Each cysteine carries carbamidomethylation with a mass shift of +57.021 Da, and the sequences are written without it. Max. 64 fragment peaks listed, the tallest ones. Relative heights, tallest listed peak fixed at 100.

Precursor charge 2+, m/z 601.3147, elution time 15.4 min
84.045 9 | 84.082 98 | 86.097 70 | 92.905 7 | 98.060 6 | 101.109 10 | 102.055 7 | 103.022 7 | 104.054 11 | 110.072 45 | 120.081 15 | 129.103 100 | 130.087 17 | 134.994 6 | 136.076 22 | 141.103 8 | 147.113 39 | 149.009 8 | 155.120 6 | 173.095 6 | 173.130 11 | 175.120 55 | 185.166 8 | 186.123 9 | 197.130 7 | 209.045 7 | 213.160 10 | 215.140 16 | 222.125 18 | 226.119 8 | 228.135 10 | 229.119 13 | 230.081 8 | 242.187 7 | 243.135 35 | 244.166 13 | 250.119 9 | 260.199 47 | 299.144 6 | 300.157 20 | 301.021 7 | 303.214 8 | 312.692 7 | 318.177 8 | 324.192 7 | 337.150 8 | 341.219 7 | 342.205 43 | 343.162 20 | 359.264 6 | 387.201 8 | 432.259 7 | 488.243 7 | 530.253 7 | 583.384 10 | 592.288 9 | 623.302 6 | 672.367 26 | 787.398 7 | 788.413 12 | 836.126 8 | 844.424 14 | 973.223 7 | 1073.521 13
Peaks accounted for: {"y1": 175.120, "y3": 387.201, "y4": 488.243, "y6": 672.367, "y7": 787.398, "y8": 844.424, "y11": 1073.521, "b2": 186.123, "b6": 530.253, "a1": 101.109, "internal-N[Deamidated]AL": 300.157, "imm(K-NH3)": 84.082, "imm(L/I)": 86.097}
Suggested sequence: KGATGN[Deamidated]ALTPDR, 0.99
PTMs: deamidation on N6
Calculated mass: 1200.6099 Da
Precursor mass error: +4.1 ppm
Matched intensity: 32%
Bond coverage: 8 of 11
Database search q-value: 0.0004
Protein's organism: Kuenenia stuttgartiensis
Measured neutral mass: 1200.615 Da
Stretches of unproven order: A3-T4, A7-L8, P10-D11

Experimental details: The study's record names Candidatus Kuenenia stuttgartensis and Candidatus Brocadia sapporoensis. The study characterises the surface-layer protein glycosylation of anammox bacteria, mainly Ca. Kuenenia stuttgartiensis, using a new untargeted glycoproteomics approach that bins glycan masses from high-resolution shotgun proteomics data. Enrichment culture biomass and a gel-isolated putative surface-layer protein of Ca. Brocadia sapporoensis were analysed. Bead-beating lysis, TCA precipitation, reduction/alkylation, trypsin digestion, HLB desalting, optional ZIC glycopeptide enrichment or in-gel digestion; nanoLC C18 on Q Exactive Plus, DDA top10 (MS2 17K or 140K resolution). Sample details: material: enrichment culture biomass. Digest: trypsin. The fragmentation method was HCD.